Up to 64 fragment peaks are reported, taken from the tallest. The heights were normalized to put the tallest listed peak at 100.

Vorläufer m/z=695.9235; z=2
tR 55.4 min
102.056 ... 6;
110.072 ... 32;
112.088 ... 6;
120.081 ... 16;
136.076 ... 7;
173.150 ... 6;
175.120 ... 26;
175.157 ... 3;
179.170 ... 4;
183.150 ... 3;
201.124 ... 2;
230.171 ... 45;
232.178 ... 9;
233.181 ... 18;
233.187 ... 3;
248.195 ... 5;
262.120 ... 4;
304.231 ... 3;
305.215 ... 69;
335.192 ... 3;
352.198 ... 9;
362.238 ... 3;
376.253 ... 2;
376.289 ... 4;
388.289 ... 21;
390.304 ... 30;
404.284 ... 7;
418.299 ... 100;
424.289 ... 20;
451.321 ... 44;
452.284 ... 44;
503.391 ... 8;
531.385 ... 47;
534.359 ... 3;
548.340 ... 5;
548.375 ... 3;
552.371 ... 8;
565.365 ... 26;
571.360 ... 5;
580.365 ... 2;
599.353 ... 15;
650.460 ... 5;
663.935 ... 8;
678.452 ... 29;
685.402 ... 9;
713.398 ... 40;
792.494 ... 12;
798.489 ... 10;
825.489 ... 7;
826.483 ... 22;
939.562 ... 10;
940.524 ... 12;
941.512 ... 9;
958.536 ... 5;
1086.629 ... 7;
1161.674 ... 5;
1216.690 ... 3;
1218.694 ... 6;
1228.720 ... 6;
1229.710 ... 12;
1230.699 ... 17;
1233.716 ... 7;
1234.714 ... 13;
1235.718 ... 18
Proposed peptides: {"(+304.21)-FFGGRAK(+304.21)": 0.75}
Marked peaks: cleaved tag 305.22, y1 451.32, b1 452.28, b4 713.40, y3 678.45, a1 424.29, imm. F 120.08, b2 599.35, y5 792.49, b6 940.52, y6 939.56, a4 685.40, imm. R-NH3 112.09, a2 571.36, internal FGG 262.12

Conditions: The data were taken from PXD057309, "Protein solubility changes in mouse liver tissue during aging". In terms of species, the sample is from Mus musculus. Sample conditions: run type: fraction series; material: liver; fraction: 22. Protein digestion was performed with trypsin. Spectra were recorded on Orbitrap Exploris 480 using HCD fragmentation.